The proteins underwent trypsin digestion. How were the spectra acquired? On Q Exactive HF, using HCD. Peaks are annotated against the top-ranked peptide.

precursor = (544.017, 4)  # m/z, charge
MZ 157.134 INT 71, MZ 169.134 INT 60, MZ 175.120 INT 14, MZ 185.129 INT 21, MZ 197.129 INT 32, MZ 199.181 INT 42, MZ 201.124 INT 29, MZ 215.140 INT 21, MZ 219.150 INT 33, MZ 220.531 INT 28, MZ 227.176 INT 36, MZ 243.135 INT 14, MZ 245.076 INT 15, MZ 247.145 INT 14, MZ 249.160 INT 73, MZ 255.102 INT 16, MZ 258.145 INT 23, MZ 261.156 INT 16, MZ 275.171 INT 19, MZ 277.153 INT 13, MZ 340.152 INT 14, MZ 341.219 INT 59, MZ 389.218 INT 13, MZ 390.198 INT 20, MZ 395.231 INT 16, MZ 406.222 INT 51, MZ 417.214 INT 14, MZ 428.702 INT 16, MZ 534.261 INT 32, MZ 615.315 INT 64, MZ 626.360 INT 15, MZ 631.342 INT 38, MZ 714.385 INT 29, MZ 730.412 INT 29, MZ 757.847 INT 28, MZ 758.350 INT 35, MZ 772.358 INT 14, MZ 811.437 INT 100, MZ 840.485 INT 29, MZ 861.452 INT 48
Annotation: y2+ (275.171); y3+ (390.198); b2+ (185.129); y2-NH3+ (258.145); y12-NH3++ (772.358); a2+ (157.134)
Peptide candidates:
- ALEDLAQELEKENYHDQK - about even
Observed mass: 2172.039 Da